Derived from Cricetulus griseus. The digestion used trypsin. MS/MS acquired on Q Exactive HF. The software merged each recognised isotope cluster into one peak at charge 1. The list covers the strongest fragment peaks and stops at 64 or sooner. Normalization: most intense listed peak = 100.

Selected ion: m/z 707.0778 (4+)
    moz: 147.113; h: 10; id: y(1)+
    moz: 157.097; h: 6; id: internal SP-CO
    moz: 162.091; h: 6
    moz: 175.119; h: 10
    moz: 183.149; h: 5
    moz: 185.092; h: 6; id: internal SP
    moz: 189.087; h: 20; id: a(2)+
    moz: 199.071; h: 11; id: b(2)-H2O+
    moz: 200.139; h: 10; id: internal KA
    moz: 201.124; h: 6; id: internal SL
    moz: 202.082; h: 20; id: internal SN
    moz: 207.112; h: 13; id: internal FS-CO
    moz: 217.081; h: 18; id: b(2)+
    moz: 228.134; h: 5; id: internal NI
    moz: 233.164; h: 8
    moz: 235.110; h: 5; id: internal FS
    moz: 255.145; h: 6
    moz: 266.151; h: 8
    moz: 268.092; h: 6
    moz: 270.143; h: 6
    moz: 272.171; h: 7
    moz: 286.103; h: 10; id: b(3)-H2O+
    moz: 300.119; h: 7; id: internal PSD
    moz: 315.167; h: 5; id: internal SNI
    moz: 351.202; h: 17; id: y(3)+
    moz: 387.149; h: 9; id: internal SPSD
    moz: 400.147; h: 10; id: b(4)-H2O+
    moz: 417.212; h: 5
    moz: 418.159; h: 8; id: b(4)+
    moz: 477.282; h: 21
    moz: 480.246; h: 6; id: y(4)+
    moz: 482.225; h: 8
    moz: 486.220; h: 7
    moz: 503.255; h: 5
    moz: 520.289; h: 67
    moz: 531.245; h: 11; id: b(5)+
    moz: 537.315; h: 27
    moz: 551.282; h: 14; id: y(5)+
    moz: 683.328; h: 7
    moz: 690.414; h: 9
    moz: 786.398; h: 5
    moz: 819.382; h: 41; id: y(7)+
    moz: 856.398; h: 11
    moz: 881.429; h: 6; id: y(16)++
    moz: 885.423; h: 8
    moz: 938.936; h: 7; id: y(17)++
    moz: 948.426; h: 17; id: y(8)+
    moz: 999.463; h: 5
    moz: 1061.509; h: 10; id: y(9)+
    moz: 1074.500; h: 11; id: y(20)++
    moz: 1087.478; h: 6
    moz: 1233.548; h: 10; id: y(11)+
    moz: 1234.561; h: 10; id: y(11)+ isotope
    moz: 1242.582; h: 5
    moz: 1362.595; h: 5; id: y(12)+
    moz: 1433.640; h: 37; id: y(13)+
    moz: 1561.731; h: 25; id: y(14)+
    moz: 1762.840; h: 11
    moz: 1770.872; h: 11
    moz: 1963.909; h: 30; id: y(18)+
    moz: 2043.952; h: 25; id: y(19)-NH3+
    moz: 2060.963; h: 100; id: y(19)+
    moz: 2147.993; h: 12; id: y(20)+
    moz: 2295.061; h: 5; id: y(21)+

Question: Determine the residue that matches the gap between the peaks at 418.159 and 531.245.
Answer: The gap equals 113.086 and corresponds to leucine or isoleucine (L/I), which has a residue mass of 113.084.

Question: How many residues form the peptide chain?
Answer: The peptide is 26 residues long.

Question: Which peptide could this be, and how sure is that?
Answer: DTSNIFSPSDSLKAEGDIEHMAEGFK [secure, 99%]

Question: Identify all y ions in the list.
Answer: y1, y3, y4, y5, y7, y8, y9, y11, y12, y13, y14, y16, y17, y18, y19, y20 and y21.